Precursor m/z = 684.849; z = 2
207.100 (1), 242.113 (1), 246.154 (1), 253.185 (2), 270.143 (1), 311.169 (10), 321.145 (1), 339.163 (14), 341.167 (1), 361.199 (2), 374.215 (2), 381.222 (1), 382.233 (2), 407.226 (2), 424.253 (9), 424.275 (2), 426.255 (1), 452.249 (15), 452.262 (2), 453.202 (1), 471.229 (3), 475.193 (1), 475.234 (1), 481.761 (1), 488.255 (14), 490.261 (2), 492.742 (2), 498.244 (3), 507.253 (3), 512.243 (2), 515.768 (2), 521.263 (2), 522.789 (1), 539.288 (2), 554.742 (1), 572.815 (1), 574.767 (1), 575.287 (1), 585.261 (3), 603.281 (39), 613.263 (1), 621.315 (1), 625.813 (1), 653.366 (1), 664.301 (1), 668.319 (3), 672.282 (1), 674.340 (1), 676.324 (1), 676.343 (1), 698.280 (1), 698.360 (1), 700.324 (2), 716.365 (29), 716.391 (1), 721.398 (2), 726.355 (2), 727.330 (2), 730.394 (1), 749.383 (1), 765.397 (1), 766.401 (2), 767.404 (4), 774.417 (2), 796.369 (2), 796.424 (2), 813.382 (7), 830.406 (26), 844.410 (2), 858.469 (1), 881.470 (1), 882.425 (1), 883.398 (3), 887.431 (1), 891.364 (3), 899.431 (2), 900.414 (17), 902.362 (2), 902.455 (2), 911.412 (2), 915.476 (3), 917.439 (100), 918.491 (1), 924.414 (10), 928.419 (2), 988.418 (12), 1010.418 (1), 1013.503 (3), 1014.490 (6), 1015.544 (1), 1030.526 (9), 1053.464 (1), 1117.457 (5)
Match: (pyro)-QNLLSNLDNQAR - tentative; else (pyro)-QNLISNLDNQAR - tentative
Observed mass: 1367.683 Da
Identified fragments for the leading candidate: y2+ = 246.154 | y3+ = 374.215 | y4+ = 488.255 | y5+ = 603.281 | y6+ = 716.365 | y7+ = 830.406 | y8+ = 917.439 | y9+ = 1030.526 | y9++ = 515.768 | b3+ = 339.163 | b4+ = 452.249 | b5+ = 539.288 | b7+ = 766.401 | y4-NH3+ = 471.229 | y5-H2O+ = 585.261 | y6-H2O+ = 698.360 | y7-NH3+ = 813.382 | y8-H2O+ = 899.431 | y8-NH3+ = 900.414 | y9-NH3+ = 1013.503 | y9-NH3++ = 507.253 | b5-H2O+ = 521.263 | b7-NH3+ = 749.383 | a3+ = 311.169 | a4+ = 424.253 | precursor-NH3++ = 676.343

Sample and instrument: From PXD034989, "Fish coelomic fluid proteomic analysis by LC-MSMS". Digestion of the proteins employed trypsin. Mass spectrometer used: timsTOF Pro.